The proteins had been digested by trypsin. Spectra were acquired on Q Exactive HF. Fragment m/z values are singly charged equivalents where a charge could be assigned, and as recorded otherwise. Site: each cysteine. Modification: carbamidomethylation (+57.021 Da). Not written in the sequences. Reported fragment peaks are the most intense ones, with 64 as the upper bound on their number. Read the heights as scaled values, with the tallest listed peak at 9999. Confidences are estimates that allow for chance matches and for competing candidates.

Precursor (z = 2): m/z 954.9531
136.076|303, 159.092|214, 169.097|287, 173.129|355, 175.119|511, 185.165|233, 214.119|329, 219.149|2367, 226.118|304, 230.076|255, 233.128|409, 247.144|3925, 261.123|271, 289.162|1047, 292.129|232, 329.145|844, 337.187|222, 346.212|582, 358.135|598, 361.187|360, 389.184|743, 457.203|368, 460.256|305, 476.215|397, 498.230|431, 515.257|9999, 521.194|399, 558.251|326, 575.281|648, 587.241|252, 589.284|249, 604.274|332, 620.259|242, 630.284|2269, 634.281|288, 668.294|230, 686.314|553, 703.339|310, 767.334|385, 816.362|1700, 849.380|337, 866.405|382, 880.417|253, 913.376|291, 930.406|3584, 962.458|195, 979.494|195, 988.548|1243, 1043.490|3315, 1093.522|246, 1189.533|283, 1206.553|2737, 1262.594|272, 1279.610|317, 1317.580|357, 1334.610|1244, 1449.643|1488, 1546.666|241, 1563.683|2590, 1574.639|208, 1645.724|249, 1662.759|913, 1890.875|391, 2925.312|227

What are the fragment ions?
175.12 (y1 +R), 289.16 (y2 +N), 515.26 (y4 +PE), 630.28 (y5 +D), 816.36 (y6 +W), 930.41 (y7 +N), 1043.49 (y8 +L), 1206.55 (y9 +Y), 1334.61 (y10 +Q), 1449.64 (y11 +D), 1563.68 (y12 +N), 1662.76 (y13 +V), 247.14 (b2 +VF), 346.21 (b3 +V), 460.26 (b4 +N), 575.28 (b5 +D), 703.34 (b6 +Q), 866.41 (b7 +Y), 979.49 (b8 +L), 1093.52 (b9 +N), 1279.61 (b10 +W), 498.23 (y4-NH3), 913.38 (y7-NH3), 1189.53 (y9-NH3), 1317.58 (y10-NH3), 1546.67 (y12-NH3), 1645.72 (y13-NH3), 558.25 (b5-NH3), 686.31 (b6-NH3), 849.38 (b7-NH3), 962.46 (b8-NH3), 1262.59 (b10-NH3), 219.15 (a2), 214.12 (int VN), 230.08 (int ND), 292.13 (int QY), 329.15 (int VND), 358.14 (int NDQ), 361.19 (int FVN), 457.20 (int VNDQ), 476.22 (int FVND), 136.08 (imm. Y), 159.09 (imm. W)

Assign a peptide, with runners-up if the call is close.
VFVNDQYLNWDPENR (0.99)

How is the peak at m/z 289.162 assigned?
Ion y2 is the peak at m/z 289.162: the last 2 residues (NR), charge 1+.